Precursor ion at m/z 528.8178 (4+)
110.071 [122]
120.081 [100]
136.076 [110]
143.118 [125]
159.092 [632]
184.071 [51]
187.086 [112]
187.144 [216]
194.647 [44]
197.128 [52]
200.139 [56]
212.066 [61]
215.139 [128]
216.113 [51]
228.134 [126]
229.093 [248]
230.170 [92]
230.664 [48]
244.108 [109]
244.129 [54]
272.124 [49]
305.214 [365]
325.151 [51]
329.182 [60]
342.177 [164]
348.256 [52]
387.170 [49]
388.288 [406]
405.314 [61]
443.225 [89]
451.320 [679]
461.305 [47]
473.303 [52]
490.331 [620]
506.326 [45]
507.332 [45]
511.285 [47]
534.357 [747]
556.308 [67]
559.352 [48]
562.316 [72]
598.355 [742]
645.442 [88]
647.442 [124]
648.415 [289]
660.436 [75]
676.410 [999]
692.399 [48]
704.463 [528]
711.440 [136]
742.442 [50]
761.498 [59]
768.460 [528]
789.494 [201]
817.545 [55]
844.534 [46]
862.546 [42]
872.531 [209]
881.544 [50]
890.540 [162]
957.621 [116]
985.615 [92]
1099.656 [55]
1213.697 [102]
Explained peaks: y1 +K(tmtpro) 451.320, y2 +M(ox) 598.355, y3 +I 711.440, y4 +G 768.460, y5 +I 881.544, b2 +K(tmtpro)G 490.331, b3 +W 676.410, b4 +L 789.494, b5 +T 890.540, y2-CH4SO 534.357, y3-CH4SO 647.442, y4-CH4SO 704.463, y5-CH4SO 817.545, b2-NH3 473.303, b5-H2O 872.531, b6-H2O 985.615, b7-H2O 1099.656, b8-H2O 1213.697, a1 405.314, a3 648.415, a4 761.498, a5 862.546, internal LT-CO 187.144, internal LT-H2O 197.128, internal IN-CO 200.139, internal LT 215.139, internal GW-CO 216.113, internal IN 228.134, internal NN 229.093, internal GW 244.108, internal TIN 329.182, internal INN 342.177, internal TINN 443.225, immonium W 159.092, tag ion 305.214
Matches:
* K(tmtpro)GWLTINNIGIM(ox)K(tmtpro) [80%]
* (tmtpro)-KGWLTINNIGIM(ox)K(tmtpro) [15%]
Source protein: Dynamin-1 (Dnm1, P21575)
Taxon: Rattus norvegicus
Measured neutral mass: 2111.242 Da

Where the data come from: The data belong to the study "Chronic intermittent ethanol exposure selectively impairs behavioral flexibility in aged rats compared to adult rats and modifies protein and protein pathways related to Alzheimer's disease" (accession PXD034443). The sample derives from Rattus norvegicus. Sample details: material: hippocampus; time: young adult (8 weeks old at start); tmt mix: ethanol gavage and water gavage rats; fraction: 20. Cleavage enzyme: trypsin. Instrument = Q Exactive HF.